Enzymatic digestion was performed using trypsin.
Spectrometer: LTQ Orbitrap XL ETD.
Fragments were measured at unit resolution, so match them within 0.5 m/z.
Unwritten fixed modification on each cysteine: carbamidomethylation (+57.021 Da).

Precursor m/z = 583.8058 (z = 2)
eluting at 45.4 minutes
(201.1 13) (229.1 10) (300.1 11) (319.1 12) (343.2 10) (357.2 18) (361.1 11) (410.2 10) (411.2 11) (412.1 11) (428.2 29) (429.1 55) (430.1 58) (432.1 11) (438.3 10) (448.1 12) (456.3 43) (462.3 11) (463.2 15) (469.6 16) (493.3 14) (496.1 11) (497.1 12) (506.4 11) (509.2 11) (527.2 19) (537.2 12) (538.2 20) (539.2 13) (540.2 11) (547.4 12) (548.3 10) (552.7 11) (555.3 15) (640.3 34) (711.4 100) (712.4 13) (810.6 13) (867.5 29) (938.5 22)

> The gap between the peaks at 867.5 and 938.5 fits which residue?
Observed 71.0, residue mass 71.0, matched to alanine (A).

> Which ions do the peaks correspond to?
711.4 (y7) | 456.3 (b5) | 640.3 (y6) | 867.5 (y9) | 428.2 (a5) | 938.5 (y10) | 527.2 (b6) | 357.2 (b4) | 493.3 (y5) | 810.6 (y8) | 712.4 (y7 iso1) | 201.1 (a2) | 509.2 (b6-H2O) | 300.1 (b3) | 438.3 (b5-H2O) | 229.1 (b2)

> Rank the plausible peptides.
DLAGVAFTGSTK
P(correct): 99%

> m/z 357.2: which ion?
The peak at m/z 357.2 is assigned to b4, which represents the first 4 residues (DLAG), charge 1+.

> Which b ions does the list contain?
b2, b3, b4, b5 and b6.